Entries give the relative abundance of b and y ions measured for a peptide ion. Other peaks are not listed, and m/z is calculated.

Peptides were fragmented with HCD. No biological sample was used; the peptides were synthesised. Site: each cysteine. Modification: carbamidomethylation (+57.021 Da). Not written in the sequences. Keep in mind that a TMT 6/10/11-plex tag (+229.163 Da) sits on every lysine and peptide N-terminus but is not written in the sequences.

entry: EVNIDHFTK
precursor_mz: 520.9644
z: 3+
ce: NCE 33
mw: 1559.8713
MZ: [359.213, 376.276, 381.229, 438.742, 458.281, 469.251, 477.323, 542.785, 572.324, 593.309, 601.840, 624.392, 685.408, 761.451, 800.435, 876.478, 937.494]
int: [7, 25, 36, 7, 9, 69, 100, 10, 36, 6, 3, 76, 13, 10, 97, 4, 3]
assignment: ["b1", "y1", "y4^2", "y5^2", "b2", "b6^2", "y2", "b7^2", "b3", "b8^2", "y8^2", "y3", "b4", "y4", "b5", "y5", "b6"]

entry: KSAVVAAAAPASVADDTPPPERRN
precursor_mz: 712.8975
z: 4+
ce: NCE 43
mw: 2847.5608
MZ: [133.061, 223.135, 289.162, 294.218, 336.183, 337.734, 373.252, 384.709, 422.786, 433.236, 445.263, 472.321, 483.759, 507.839, 541.273, 543.358, 578.876, 587.428, 598.786, 612.306, 614.395, 634.305, 671.358, 674.460, 683.839, 698.440, 727.355, 745.497, 762.874, 768.411, 811.400, 844.566, 846.919, 865.464, 882.437, 917.956, 943.634, 953.474, 966.512, 1003.008, 1014.671, 1081.538, 1085.708, 1156.745, 1227.782, 1267.603]
int: [2, 10, 6, 4, 2, 16, 70, 9, 79, 34, 15, 76, 49, 100, 26, 95, 77, 7, 2, 2, 48, 3, 5, 3, 1, 1, 6, 9, 4, 10, 8, 12, 2, 12, 2, 1, 7, 2, 9, 2, 6, 4, 7, 7, 5, 1]
assignment: ["y1", "y3^2", "y2", "b1^2", "y5^2", "b2^2", "b3^2", "y6^2", "b4^2", "y7^2", "y3", "b5^2", "y8^2", "b6^2", "y9^2", "b7^2", "b8^2", "b1", "y10^2", "y18^3", "b9^2", "y11^2", "y5", "b2", "y12^2", "b11^2", "y13^2", "b3", "y14^2", "y6", "y15^2", "b4", "y16^2", "y7", "y17^2", "y18^2", "b5", "y19^2", "y8", "y20^2", "b6", "y9", "b7", "b8", "b9", "y11"]

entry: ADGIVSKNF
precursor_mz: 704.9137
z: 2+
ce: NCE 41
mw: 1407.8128
MZ: [301.207, 416.234, 473.256, 565.353, 586.340, 622.374, 637.387, 685.408, 724.419, 772.440, 823.488, 936.572, 993.593, 1108.620]
int: [28, 97, 71, 14, 100, 12, 22, 60, 53, 23, 32, 6, 37, 13]
assignment: ["b1", "b2", "b3", "b7^2", "b4", "b8^2", "y3", "b5", "y4", "b6", "y5", "y6", "y7", "y8"]

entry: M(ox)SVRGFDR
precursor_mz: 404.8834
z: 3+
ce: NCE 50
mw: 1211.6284
MZ: [175.119, 290.146, 325.672, 375.206, 377.206, 418.722, 437.214, 464.238, 494.236]
int: [100, 12, 2, 12, 4, 4, 7, 1, 45]
assignment: ["y1", "y2", "y5^2", "y6^2", "b1", "y7^2", "y3", "b2", "y4"]

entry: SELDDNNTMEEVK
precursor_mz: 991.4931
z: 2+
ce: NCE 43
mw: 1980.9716
MZ: [317.202, 376.276, 446.245, 475.344, 559.329, 604.387, 674.356, 733.429, 789.383, 864.470, 903.426, 965.518, 1017.469, 1079.560, 1118.516, 1193.603, 1249.557, 1308.630, 1378.599, 1423.657, 1507.642]
int: [54, 96, 100, 42, 25, 22, 56, 13, 54, 10, 17, 5, 17, 2, 8, 3, 4, 2, 4, 1, 3]
assignment: ["b1", "y1", "b2", "y2", "b3", "y3", "b4", "y4", "b5", "y5", "b6", "y6", "b7", "y7", "b8", "y8", "b9", "y9", "b10", "y10", "b11"]

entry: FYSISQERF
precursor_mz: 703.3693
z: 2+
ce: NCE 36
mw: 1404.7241
MZ: [166.086, 322.187, 377.239, 451.230, 540.302, 579.289, 620.830, 627.334, 666.321, 740.418, 779.405, 827.450, 866.437, 955.509, 1029.500, 1084.551]
int: [7, 36, 57, 8, 38, 8, 34, 100, 23, 61, 14, 48, 41, 28, 88, 34]
assignment: ["y1", "y2", "b1", "y3", "b2", "y4", "b8^2", "b3", "y5", "b4", "y6", "b5", "y7", "b6", "y8", "b7"]

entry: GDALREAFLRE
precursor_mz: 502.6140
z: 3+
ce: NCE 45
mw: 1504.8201
MZ: [148.060, 287.192, 304.162, 371.724, 402.219, 417.246, 436.245, 471.764, 473.256, 545.298, 552.812, 564.314, 586.340, 601.840, 610.325, 635.351, 764.394]
int: [6, 12, 5, 13, 100, 19, 17, 21, 72, 20, 9, 11, 19, 5, 21, 38, 14]
assignment: ["y1", "b1", "y2", "b5^2", "b2", "y3", "b6^2", "b7^2", "b3", "b8^2", "y9^2", "y4", "b4", "b9^2", "y10^2", "y5", "y6"]

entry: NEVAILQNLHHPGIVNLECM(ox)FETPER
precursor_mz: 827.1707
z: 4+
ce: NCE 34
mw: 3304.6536
MZ: [175.119, 304.162, 344.213, 401.214, 463.208, 473.256, 500.282, 502.262, 543.223, 551.641, 572.324, 589.335, 622.358, 631.305, 643.361, 660.372, 681.391, 698.067, 741.081, 749.920, 756.445, 778.373, 794.425, 798.446, 826.957, 869.529, 883.499, 904.421, 925.408, 933.033, 990.055, 997.588, 1046.597, 1085.439, 1111.118, 1111.631, 1191.134, 1214.482, 1224.715, 1327.566, 1361.774, 1441.609, 1498.833, 1807.835]
int: [31, 3, 7, 58, 1, 28, 2, 63, 6, 32, 32, 21, 12, 45, 100, 35, 39, 9, 3, 67, 93, 62, 4, 5, 46, 52, 32, 4, 16, 22, 38, 16, 9, 25, 14, 37, 2, 14, 31, 3, 14, 3, 8, 2]
assignment: ["y1", "y2", "b1", "y3", "y7^2", "b2", "b11^3", "y4", "y8^2", "b13^3", "b3", "b14^3", "b15^3", "y5", "b4", "b16^3", "b10^2", "b17^3", "b18^3", "b11^2", "b5", "y6", "b19^3", "b12^2", "b13^2", "b6", "b14^2", "y15^2", "y7", "b15^2", "b16^2", "b7", "b17^2", "y8", "b18^2", "b8", "b19^2", "y9", "b9", "y10", "b10", "y11", "b11", "y15"]

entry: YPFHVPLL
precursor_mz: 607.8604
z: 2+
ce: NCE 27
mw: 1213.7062
MZ: [245.186, 342.239, 387.710, 393.234, 437.245, 441.307, 485.771, 542.313, 637.355, 774.414, 873.482]
int: [6, 100, 43, 5, 30, 6, 6, 14, 8, 21, 61]
assignment: ["y2", "y3", "b4^2", "b1", "b5^2", "y4", "b6^2", "b7^2", "b3", "b4", "b5"]

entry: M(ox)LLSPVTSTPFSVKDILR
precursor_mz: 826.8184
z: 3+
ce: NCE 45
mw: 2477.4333
MZ: [175.119, 288.203, 377.206, 401.287, 490.290, 516.314, 530.340, 603.374, 652.400, 690.406, 702.924, 746.440, 796.964, 873.572, 886.527, 895.025, 938.541, 972.640, 1059.672, 1206.741, 1303.794, 1404.841, 1491.873, 1592.921, 1789.042]
int: [95, 15, 31, 100, 35, 15, 6, 28, 36, 53, 5, 7, 8, 7, 7, 5, 5, 8, 18, 12, 77, 7, 12, 14, 8]
assignment: ["y1", "y2", "b1", "y3", "b2", "y4", "y7^2", "b3", "y9^2", "b4", "y10^2", "y11^2", "y12^2", "y5", "b6", "y14^2", "y15^2", "y6", "y7", "y8", "y9", "y10", "y11", "y12", "y14"]